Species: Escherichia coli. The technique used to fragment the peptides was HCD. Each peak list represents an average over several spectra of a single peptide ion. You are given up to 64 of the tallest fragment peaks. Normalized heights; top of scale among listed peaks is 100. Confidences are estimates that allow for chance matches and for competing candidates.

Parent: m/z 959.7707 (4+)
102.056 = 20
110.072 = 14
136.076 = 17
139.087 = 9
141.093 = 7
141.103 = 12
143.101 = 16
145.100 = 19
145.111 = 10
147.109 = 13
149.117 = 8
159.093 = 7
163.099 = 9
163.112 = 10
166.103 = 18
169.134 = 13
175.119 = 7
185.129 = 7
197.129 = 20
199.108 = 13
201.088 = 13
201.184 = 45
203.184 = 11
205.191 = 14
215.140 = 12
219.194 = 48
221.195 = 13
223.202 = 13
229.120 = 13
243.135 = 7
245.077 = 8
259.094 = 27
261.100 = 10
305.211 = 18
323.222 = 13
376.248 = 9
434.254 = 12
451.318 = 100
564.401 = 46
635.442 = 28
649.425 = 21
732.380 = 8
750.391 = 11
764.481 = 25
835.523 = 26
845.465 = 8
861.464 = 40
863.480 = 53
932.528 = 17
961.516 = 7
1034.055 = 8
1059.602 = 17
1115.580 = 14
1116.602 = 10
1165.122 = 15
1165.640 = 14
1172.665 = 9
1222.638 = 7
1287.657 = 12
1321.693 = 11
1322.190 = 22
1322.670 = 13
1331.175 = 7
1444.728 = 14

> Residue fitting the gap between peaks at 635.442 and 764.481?
The distance between the peaks is 129.039, which fits the residue mass of glutamate (E), 129.043.

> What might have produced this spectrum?
1. [+304.2054]-EQSTIPVITGGIGVC[+57.0215]HIYVDESVEIAEALK[+304.2054] | 99%

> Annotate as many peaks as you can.
451.318 -> y1 +K[+304.2054], 564.401 -> y2 +L, 635.442 -> y3 +A, 764.481 -> y4 +E, 835.523 -> y5 +A, 434.254 -> b1 +[+304.2054]-E, 750.391 -> b4 +QST, 863.480 -> b5 +I, 1059.602 -> b7 +PV, 1172.665 -> b8 +I, 1034.055 -> b17(2+), 1115.580 -> b18(2+) +Y, 1165.122 -> b19(2+) +V, 1222.638 -> b20(2+) +D, 1444.728 -> b24(2+), 732.380 -> b4-H2O, 845.465 -> b5-H2O, 1321.693 -> b22-H2O(2+), 1322.190 -> b22-NH3(2+), 169.134 -> int(PV-CO), 185.129 -> int(IA), 197.129 -> int(PV), 201.088 -> int(AE), 215.140 -> int(TI), 229.120 -> int(VE), 243.135 -> int(EI), 245.077 -> int(DE), 102.056 -> imm. E, 110.072 -> imm. H, 136.076 -> imm. Y, 305.211 -> intact tag, 1165.640 -> b19(2+) 13C

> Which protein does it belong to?
Gamma-glutamyl phosphate reductase (proA, P07004), residues 211 to 240.

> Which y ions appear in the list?
y1, y2, y3, y4 and y5.